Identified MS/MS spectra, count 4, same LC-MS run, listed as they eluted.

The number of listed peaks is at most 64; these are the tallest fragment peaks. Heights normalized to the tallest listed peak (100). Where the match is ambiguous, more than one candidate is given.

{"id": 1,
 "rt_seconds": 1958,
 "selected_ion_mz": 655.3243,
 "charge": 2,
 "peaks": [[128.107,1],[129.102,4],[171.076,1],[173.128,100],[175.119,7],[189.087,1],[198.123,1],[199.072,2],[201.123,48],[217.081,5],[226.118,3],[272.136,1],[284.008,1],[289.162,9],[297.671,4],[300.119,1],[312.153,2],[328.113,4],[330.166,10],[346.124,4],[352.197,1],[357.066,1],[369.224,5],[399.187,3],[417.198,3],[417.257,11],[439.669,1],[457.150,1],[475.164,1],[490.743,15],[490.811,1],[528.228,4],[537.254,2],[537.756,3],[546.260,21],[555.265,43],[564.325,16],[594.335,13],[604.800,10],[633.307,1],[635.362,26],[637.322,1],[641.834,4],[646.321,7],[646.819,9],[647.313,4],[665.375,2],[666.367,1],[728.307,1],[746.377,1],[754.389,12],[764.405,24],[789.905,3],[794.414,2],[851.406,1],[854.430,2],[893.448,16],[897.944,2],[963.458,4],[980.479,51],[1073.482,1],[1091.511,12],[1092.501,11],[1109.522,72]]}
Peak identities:
a2 173.128
y1 175.119
int. ES-CO 189.087
int. ES-H2O 199.072
b2 201.123
int. ES 217.081
y2-NH3 272.136
y2 289.162
b3-H2O 312.153
int. ESE-H2O 328.113
b3 330.166
int. ESE 346.124
b4-H2O 399.187
b4 417.198
y3 417.257
int. ESEE 475.164
y8^2 490.743
b5-H2O 528.228
y9-H2O^2 546.260
y9^2 555.265
y4 564.325
y10^2 604.800
y5 635.362
p-H2O^2 646.321
p-H2O^2 iso1 646.819
b7-H2O 728.307
y6 764.405
y7 893.448
y8-NH3 963.458
y8 980.479
y9-H2O 1091.511
y9-NH3 1092.501
y9 1109.522
Putative IDs: {"TVESEEAFKNR": "99%"}
Mods: none
Mass error: +2.3 ppm
Share of listed intensity explained: 87%

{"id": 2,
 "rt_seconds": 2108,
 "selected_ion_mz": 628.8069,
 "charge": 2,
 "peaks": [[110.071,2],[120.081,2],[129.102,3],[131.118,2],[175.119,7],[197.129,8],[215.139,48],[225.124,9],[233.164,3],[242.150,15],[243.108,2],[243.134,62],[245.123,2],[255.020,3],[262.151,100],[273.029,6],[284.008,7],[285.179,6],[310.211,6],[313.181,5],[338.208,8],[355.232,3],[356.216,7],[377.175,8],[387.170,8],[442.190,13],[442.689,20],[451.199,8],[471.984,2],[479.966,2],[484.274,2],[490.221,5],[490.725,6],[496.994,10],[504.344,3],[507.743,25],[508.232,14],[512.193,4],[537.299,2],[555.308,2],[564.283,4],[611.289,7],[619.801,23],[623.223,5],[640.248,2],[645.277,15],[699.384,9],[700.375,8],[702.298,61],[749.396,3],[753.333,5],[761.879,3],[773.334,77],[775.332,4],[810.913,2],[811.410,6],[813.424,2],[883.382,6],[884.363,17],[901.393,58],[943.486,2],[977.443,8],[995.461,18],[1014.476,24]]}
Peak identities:
immonium H 110.071
y1 175.119
a2 215.139
b2-H2O 225.124
int. IQ 242.150
b2 243.134
y2-NH3 245.123
y2 262.151
b3-H2O 338.208
int. LIQ 355.232
b3 356.216
y3 377.175
y7^2 387.170
y8-H2O^2 442.190
y8-NH3^2 442.689
y8^2 451.199
b4 484.274
y9^2 507.743
b5-H2O 537.299
b5 555.308
y10^2 564.283
p-H2O^2 619.801
y5 645.277
y6 702.298
b7 749.396
y7 773.334
y8-H2O 883.382
y8-NH3 884.363
y8 901.393
b9-H2O 977.443
b9 995.461
y9 1014.476
Putative IDs: {"ELIQAGHMDSR": "99%"}
Mods: none
Mass error: +1.1 ppm
Share of listed intensity explained: 81%

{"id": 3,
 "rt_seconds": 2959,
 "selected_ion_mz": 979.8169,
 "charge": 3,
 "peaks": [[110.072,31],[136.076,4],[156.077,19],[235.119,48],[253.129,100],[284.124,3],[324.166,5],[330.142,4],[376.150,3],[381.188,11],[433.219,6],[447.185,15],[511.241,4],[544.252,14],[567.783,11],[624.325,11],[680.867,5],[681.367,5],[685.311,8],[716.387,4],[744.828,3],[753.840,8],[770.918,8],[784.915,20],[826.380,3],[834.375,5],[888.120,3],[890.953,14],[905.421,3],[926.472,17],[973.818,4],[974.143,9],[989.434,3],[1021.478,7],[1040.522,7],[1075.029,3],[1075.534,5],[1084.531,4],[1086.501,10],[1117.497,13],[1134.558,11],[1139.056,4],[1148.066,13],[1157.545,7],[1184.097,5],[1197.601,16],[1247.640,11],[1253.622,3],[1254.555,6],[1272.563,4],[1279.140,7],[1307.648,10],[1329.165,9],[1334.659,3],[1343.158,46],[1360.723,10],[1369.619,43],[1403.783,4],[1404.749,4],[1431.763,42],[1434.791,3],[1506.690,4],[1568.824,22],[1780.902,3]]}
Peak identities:
immonium H 110.072
immonium Y 136.076
y1 156.077
y2-H2O 235.119
y2 253.129
int. PDA 284.124
y3 324.166
y4 381.188
b3 433.219
b8^2 511.241
y5 544.252
b9^2 567.783
b10^2 624.325
b11^2 680.867
b11^2 iso1 681.367
y13^2 685.311
b12^2 716.387
y14^2 753.840
b13^2 784.915
b15^2 890.953
b16^2 926.472
p-H2O^3 973.818
p-NH3^3 974.143
b8 1021.478
b18^2 1040.522
b19-H2O^2 1075.029
b19-H2O^2 iso1 1075.534
y10 1086.501
b9 1134.558
b20-H2O^2 1139.056
b20^2 1148.066
y11 1157.545
b21^2 1197.601
b10 1247.640
y12-H2O 1254.555
y12 1272.563
b22^2 1279.140
b23^2 1307.648
b24-NH3^2 1334.659
b24^2 1343.158
b11 1360.723
y13 1369.619
b12 1431.763
y14 1506.690
b13 1568.824
b15 1780.902
Putative IDs: {"FERPQYAEILLAHPDAPMSQVYGAPH": "99%"}
Mods: none
Mass error: +0.3 ppm
Share of listed intensity explained: 88%

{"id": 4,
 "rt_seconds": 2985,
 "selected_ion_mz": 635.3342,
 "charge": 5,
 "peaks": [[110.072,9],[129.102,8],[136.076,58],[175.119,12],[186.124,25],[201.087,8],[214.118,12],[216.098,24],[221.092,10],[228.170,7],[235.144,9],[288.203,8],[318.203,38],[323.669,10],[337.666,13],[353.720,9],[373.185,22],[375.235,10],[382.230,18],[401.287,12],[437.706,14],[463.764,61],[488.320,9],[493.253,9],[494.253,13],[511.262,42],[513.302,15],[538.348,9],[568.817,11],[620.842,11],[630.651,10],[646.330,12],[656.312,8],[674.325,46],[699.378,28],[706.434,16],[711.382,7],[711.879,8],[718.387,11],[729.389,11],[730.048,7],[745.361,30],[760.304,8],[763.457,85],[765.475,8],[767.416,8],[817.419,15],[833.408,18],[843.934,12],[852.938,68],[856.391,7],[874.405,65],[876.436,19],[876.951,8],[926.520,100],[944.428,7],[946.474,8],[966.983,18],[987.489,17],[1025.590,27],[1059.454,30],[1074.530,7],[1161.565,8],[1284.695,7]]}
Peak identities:
immonium H 110.072
immonium Y 136.076
y1 175.119
int. AE 201.087
int. SQ 216.098
int. YG 221.092
y2 288.203
y5^2 318.203
b5^2 337.666
y6^2 353.720
b6^2 373.185
y7^2 382.230
y3 401.287
b7^2 437.706
y8^2 463.764
b4-H2O 493.253
b8^2 494.253
b4 511.262
y9^2 513.302
y4 538.348
y10-NH3^2 568.817
y11^2 620.842
a5 646.330
b5-H2O 656.312
b5 674.325
y6 706.434
b12^2 711.382
b12^2 iso1 711.879
y20^3 729.389
b6 745.361
y7 763.457
b14^2 817.419
b15-H2O^2 843.934
b15^2 852.938
b7-H2O 856.391
b7 874.405
y8 926.520
b17^2 966.983
b8 987.489
y9 1025.590
b19^2 1074.530
b11 1284.695
Putative IDs: {"ERPQYAEILLAHPDAPMSQVYGAPHLLR": "99%"}
Mods: none
Mass error: +1.8 ppm
Share of listed intensity explained: 79%

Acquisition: Sample source (organism): Homo sapiens. The technique used to fragment the peptides was HCD.